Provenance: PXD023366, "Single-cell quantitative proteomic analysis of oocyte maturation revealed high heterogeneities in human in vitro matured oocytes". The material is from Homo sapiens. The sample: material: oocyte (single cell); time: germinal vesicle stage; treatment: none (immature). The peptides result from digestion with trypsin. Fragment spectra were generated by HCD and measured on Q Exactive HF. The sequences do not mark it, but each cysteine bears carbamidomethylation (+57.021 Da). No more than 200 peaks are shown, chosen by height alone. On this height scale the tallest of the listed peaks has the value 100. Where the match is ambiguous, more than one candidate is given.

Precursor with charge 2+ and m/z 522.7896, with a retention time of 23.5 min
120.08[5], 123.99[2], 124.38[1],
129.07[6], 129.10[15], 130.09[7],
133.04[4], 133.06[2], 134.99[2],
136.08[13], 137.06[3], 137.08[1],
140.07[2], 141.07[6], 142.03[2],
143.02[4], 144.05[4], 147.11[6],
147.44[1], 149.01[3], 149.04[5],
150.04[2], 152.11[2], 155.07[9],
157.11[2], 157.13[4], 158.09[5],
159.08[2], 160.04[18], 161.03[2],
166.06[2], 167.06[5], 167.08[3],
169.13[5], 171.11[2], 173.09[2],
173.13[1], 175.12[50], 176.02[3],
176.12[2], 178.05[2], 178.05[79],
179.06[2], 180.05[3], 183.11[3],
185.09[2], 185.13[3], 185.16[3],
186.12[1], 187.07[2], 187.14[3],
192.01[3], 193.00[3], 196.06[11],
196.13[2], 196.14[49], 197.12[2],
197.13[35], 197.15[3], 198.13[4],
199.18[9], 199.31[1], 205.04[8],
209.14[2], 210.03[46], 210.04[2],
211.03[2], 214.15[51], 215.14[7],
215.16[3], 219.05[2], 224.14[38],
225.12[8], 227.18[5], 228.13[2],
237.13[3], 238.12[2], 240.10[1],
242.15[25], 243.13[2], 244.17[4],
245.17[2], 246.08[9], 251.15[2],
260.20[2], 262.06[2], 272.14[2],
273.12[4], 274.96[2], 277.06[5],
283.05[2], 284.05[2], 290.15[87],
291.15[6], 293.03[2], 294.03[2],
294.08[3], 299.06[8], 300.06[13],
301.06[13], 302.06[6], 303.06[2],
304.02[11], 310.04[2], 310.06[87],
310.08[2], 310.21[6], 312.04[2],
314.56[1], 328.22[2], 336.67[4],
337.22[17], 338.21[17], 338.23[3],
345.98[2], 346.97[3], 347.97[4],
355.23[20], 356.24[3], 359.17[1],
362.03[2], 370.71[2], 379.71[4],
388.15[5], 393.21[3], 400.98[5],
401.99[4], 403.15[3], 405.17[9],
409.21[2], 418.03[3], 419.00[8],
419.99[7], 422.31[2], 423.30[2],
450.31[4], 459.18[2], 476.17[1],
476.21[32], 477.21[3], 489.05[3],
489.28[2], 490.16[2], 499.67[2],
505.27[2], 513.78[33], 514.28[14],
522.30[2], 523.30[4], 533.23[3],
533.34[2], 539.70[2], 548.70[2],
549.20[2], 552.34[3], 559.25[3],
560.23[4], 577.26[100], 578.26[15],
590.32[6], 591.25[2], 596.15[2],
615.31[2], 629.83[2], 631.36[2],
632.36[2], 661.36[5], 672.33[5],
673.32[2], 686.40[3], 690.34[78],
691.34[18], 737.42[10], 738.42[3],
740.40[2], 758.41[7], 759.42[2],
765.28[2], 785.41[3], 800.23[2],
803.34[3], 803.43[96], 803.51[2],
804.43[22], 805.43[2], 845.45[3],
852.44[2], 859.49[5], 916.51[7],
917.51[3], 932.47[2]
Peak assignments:
y1 +R	175.12
y2 +D	290.15
y3 +D	405.17
y4 +A	476.21
y5 +T	577.26
y6 +L	690.34
y7 +L	803.43
y8 +L	916.51
b2 +QL	242.15
b3 +L	355.23
y1-H2O	157.11
y1-NH3	158.09
y2-H2O	272.14
y2-NH3	273.12
y3-NH3	388.15
y4-NH3	459.18
y5-H2O	559.25
y5-NH3	560.23
y6-H2O	672.33
y6-H2O^2	336.67
y7-H2O	785.41
y7-H2O^2	393.21
b2-H2O	224.14
b2-NH3	225.12
b3-H2O	337.22
b3-NH3	338.21
b4-H2O	450.31
b5-NH3	552.34
b7-H2O	737.42
b8-H2O	852.44
a2	214.15
prec-H2O^2	513.78
internal-AD-CO	159.08
internal-TA	173.09
internal-AD	187.07
internal-LT-CO	187.14
internal-LT-H2O	197.13
internal-LL-CO	199.18
internal-LT	215.14
internal-LL	227.18
internal-LLT-H2O	310.21
internal-LLT	328.22
internal-TADD	403.15
y1 iso1	176.12
internal-LT-H2O iso1	198.13
a2 iso1	215.16
y2 iso1	291.15
b3-H2O iso1	338.23
b3 iso1	356.24
y4 iso1	477.21
prec-H2O^2 iso1	514.28
y5 iso1	578.26
y6 iso1	691.34
b7-H2O iso1	738.42
y7 iso1	804.43
y7 iso2	805.43
y8 iso1	917.51
Peptide call: QLLLTADDR (99%)
Chemical formula: C44H77N13O16 | Monoisotopic mass: 1043.5611 Da | Precursor error: +3.4 ppm | Residues whose order the peaks leave open: none
Probably mixed in: LSSPATLNSR [z=2] - y4 489.28, y5 590.32, y6 661.36, y7 758.41, y8 845.45, y9 932.47